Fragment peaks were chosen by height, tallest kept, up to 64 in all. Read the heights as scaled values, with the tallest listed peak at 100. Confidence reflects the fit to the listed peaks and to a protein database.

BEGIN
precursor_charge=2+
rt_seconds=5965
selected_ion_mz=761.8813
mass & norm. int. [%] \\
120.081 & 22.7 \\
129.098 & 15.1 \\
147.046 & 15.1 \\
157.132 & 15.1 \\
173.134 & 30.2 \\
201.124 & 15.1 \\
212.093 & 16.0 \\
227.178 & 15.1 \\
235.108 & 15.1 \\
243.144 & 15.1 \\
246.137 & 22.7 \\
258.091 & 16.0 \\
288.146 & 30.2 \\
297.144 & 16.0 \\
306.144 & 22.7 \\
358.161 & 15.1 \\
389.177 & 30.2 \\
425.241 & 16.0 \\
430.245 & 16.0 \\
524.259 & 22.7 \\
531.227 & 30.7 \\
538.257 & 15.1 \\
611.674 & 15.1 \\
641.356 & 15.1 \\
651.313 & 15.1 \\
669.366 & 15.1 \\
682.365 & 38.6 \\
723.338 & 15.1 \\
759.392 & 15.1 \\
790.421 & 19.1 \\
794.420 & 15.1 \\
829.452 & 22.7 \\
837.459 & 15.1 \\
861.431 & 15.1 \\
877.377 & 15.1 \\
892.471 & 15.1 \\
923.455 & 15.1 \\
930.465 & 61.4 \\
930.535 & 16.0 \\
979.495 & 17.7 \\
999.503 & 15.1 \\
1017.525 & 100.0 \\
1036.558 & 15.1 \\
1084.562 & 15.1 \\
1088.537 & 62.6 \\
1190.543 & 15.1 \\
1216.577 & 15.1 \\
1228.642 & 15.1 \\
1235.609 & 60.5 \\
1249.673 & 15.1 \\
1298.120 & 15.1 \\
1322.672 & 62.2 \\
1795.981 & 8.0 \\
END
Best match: TVSFASTFAAFFAR (confidence 90%)
Mods: none | Theoretical neutral mass: 1521.7616 Da | Explained intensity: 35% | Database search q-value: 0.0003 | Observed mass: 1521.748 Da | Order not fixed by the main ion series: T1-V2, S6-T7, A9-R14
Fragment annotation: 682.365: y6, 829.452: y7, 1017.525: y9, 1088.537: y10, 1235.609: y11, 1322.672: y12, 201.124: b2, 999.503: y9-H2O, 306.144: internal-SFA, 120.081: imm(F)

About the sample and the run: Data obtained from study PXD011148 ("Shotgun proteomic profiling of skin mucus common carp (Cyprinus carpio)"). Species: Cyprinus carpio. The study examines how common carp skin mucus proteins change after exposure to the ciliate parasite Ichthyophthirius multifiliis. Fish were exposed by cohabitation with naturally infected gourami, and their skin mucus was sampled at 1 and 9 days post-exposure, alongside non-exposed controls (3 fish per group). Enzymatic digestion was performed using trypsin. For these measurements the instrument was TripleTOF 5600.